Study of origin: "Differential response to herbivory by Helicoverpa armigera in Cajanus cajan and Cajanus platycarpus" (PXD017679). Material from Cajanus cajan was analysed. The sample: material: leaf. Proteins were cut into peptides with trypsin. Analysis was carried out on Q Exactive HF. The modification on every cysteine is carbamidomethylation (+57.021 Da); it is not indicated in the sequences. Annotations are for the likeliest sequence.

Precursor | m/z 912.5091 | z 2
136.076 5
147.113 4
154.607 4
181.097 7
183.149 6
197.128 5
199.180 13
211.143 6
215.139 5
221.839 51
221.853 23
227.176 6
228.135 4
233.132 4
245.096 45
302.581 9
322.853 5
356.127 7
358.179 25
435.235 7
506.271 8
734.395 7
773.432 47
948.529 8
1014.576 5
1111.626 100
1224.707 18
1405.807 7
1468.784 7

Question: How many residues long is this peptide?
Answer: It contains 16 residues.

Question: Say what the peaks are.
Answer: y3 = 435.235, y4 = 506.271, y7 = 773.432, y9 = 1014.576, y10 = 1111.626, y11 = 1224.707, y13 = 1468.784, b2 = 227.176, a2 = 199.180, int(LP-CO) = 183.149, int(LP) = 211.143, int(PM[Oxidation]) = 245.096, int(PM[Oxidation]L) = 358.179, imm(Y) = 136.076

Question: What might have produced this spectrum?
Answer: {"LLEPM[Oxidation]LPQLPGIAPYR": "99%"}